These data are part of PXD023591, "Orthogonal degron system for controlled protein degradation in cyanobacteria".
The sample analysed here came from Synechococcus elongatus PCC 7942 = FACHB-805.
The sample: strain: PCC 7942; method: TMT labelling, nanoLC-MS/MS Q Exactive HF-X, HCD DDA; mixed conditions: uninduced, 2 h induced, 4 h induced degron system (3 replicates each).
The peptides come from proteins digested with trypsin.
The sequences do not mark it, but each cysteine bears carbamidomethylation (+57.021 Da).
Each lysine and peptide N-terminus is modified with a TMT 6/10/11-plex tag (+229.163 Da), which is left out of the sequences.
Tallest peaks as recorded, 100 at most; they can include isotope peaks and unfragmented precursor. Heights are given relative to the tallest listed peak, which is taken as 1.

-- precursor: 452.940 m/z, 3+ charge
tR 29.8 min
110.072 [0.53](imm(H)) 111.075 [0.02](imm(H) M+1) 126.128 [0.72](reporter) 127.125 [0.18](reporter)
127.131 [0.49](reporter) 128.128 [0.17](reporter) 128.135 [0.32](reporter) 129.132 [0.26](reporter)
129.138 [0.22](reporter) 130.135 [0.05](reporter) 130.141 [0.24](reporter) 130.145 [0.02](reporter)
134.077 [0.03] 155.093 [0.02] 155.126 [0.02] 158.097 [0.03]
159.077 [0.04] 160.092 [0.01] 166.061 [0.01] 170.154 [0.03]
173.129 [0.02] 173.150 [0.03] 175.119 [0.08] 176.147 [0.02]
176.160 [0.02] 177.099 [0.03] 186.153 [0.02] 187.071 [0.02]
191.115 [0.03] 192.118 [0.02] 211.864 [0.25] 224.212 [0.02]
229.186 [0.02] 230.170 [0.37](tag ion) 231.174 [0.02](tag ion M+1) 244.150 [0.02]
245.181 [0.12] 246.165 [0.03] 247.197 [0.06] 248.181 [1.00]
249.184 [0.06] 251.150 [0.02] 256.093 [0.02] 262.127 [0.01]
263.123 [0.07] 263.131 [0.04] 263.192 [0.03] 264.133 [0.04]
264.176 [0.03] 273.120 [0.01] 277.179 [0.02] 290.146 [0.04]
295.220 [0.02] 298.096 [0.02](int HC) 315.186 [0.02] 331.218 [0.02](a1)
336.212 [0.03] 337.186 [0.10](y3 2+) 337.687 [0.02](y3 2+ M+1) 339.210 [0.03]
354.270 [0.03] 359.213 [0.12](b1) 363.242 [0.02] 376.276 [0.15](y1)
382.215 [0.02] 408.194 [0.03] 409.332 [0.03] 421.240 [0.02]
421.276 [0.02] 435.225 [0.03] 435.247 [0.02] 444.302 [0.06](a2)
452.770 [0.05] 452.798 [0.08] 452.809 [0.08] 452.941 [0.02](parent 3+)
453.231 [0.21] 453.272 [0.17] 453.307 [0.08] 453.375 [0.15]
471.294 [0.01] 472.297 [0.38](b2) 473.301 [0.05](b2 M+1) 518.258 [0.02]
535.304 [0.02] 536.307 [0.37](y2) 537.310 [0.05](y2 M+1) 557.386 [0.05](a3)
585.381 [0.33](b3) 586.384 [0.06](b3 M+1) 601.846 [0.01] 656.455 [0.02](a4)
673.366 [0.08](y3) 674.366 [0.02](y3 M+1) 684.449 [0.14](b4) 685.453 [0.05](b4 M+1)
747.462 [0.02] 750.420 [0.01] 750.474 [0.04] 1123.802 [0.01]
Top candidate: ELIVHCK (0.99)
Calculated monoisotopic mass: 1355.8001 Da; Intensity explained: 61%; Backbone bonds with an ion: 6 of 6